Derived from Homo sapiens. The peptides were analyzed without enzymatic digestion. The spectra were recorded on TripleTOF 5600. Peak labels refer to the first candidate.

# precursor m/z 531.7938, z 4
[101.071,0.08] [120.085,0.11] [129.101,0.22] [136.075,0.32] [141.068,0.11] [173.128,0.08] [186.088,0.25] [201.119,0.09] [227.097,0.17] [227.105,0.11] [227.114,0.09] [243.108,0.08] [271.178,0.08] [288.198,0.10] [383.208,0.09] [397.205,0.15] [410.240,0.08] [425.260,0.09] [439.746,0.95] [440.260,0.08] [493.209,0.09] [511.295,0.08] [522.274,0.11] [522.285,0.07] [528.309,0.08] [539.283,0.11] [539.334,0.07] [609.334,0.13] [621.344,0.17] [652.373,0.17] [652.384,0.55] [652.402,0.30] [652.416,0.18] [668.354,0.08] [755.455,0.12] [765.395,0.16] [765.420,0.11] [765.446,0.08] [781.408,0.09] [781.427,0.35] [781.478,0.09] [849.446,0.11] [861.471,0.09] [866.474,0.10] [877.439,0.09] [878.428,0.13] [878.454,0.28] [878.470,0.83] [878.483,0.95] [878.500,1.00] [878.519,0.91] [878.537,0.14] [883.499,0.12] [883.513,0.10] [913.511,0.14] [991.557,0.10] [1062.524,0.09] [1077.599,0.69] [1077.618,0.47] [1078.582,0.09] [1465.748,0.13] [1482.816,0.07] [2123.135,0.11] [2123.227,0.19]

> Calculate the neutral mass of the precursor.
It is 2123.146 Da, since (m/z − 1.00728) × 4 gives that value.

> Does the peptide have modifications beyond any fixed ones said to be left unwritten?
No modifications to list.

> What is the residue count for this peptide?
Its length is 18 residues.

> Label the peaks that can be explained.
288.198 (y2 +RL), 425.260 (y3 +H), 652.384 (y5 +IN), 781.427 (y6 +E), 878.483 (y7 +P), 439.746 (y7++), 991.557 (y8 +I), 1078.582 (y9 +S), 621.344 (y10++ +Y), 849.446 (y14++), 913.511 (y15++ +K), 609.334 (y15+++), 186.088 (b2 +AN), 528.309 (b5 +LKT), 755.455 (b7 +LN), 883.499 (b8 +Q), 522.274 (y4-NH3), 861.471 (y7-NH3), 1465.748 (y12-H2O), 410.240 (b4-NH3), 511.295 (b5-NH3), 866.474 (b8-NH3), 271.178 (a3), 101.071 (Q immonium), 136.075 (Y immonium)

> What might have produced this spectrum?
ANLKTLNQYSIPEINHRL
Assignment confidence: high, 99%

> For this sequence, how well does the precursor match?
The m/z calculates to 531.7945, so the error is -1.2 ppm.

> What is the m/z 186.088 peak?
For m/z 186.088, the assignment is b2: the first 2 residues (AN), charge 1+.

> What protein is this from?
Carbohydrate sulfotransferase 11 (CHST11, Q9NPF2), residues 159 to 176.

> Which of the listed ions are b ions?
b2, b5, b7 and b8.